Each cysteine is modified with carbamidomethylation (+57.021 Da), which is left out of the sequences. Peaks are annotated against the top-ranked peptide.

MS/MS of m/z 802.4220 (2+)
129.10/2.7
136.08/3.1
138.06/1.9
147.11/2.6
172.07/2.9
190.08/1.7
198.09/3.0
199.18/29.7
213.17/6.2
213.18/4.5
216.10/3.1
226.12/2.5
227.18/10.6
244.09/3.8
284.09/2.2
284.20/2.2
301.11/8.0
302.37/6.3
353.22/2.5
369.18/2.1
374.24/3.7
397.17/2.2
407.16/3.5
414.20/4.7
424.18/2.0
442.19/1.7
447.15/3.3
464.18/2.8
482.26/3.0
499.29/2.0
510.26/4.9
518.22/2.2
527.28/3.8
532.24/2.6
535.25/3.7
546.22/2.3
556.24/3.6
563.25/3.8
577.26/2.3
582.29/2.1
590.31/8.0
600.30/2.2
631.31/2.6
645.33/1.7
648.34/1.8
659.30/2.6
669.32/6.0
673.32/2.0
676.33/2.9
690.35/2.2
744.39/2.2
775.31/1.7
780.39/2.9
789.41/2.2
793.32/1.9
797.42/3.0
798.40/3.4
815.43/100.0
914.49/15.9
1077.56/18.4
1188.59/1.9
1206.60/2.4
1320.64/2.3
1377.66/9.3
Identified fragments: 129.10 -> y1-H2O, 136.08 -> immonium Y, 147.11 -> y1, 172.07 -> internal GN, 198.09 -> internal QS-H2O, 199.18 -> a2, 216.10 -> internal QS, 226.12 -> internal PQ, 227.18 -> b2, 244.09 -> internal NQ(+0.98), 284.20 -> b3, 301.11 -> internal GNQ(+0.98), 374.24 -> y3, 407.16 -> internal NQ(+0.98)Y, 414.20 -> internal LGNQ(+0.98), 442.19 -> internal PQSE, 464.18 -> internal GNQ(+0.98)Y, 499.29 -> a5, 510.26 -> b5-NH3, 527.28 -> b5, 556.24 -> internal PQSEN, 590.31 -> y5, 669.32 -> internal PQSENL, 673.32 -> b6-NH3, 690.35 -> b6, 789.41 -> b7, 797.42 -> y7-H2O, 798.40 -> y7-NH3, 815.43 -> y7, 914.49 -> y8, 1077.56 -> y9, 1188.59 -> y10-H2O, 1206.60 -> y10, 1320.64 -> y11, 1377.66 -> y12
Proposed sequence: LLGNQ(+0.98)YVPQSENLK [fairly high, 95%]
Elemental formula: C71H114N18O24; Intensity explained: 78%; Bond coverage: 9 of 13; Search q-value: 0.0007; Residues whose order the peaks leave open: P8-Q9, S10-E11, N12-L13

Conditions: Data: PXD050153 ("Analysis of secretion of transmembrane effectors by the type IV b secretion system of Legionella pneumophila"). The sample was prepared from Legionella pneumophila. The peptides result from digestion with trypsin. Peptides were fragmented with HCD and the spectra were recorded on Q Exactive.